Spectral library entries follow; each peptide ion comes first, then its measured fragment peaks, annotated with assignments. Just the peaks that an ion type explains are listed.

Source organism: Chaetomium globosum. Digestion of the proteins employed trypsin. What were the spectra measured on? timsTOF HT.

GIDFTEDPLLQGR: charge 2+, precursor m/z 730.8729
286.139 32 b3
346.128 7 TED internal
346.141 7 DFT-H2O internal
360.200 9 y3
364.152 7 DFT internal
405.214 19 a4
433.206 12 b4
473.282 24 y4
493.193 9 DFTE internal
506.261 16 y9-NH3(2+)
514.777 5 y9(2+)
516.252 4 b5-H2O
534.260 14 b5
579.294 5 y10-H2O(2+)
579.801 8 y10-NH3(2+)
586.367 7 y5
588.314 5 y10(2+)
636.818 4 y11-H2O(2+)
645.287 4 b6-H2O
663.296 8 b6
683.422 100 y6
721.865 10 precursor-H2O(2+)
760.326 4 b7-H2O
778.326 5 b7
798.452 32 y7
927.491 33 y8
988.467 5 b9
1028.536 31 y9
1101.554 6 b10
1175.620 5 y10
1290.626 15 y11
Match confidence: 0.99

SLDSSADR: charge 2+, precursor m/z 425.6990
229.116 2 LD internal
273.118 1 y2-NH3
316.149 6 b3
431.189 1 y4-NH3
448.216 10 y4
518.217 1 y5-NH3
535.247 42 y5
632.266 10 y6-H2O
633.253 3 y6-NH3
650.276 100 y6
763.365 2 y7
Match confidence: 0.99

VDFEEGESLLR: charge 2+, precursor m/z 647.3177
215.103 13 b2
249.122 12 FE-CO internal
259.094 4 EE internal
271.174 4 y2-NH3
277.120 16 FE internal
288.207 3 y2
314.209 4 SLL internal
362.171 17 b3
392.148 17 DFE internal
401.286 10 y3
458.228 4 y8-NH3(2+)
458.730 4 y8-NH3(2+)+i
463.182 3 FEEG internal
466.737 4 y8(2+)
473.199 9 b4-H2O
488.319 26 y4
491.211 12 b4
521.188 11 DFEE internal
531.261 3 y9-H2O(2+)
540.277 31 y9(2+)
617.366 11 y5
620.263 6 b5
638.310 6 precursor-H2O(2+)
674.385 100 y6
803.425 91 y7
914.454 10 y8-H2O
932.467 48 y8
1079.539 28 y9
1080.545 33 y9+i
1176.543 7 y10-H2O
1194.551 14 y10
Match confidence: 0.99

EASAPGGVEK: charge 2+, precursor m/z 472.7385
201.083 1 b2
258.141 2 y2-H2O
270.109 9 b3-H2O
276.155 3 y2
288.118 3 b3
293.664 18 y6(2+)
311.170 1 PGGV internal
313.150 2 SAPG internal
329.185 1 y7(2+)
341.149 6 b4-H2O
359.157 1 b4
375.223 2 y3
399.210 4 y9-H2O(2+)
432.250 5 y4
440.214 15 PGGVE internal
456.208 1 b5
489.267 21 y5
552.238 1 b7-H2O
568.307 5 y6-H2O
586.320 100 y6
657.356 13 y7
744.386 38 y8
815.419 3 y9
Match confidence: 0.99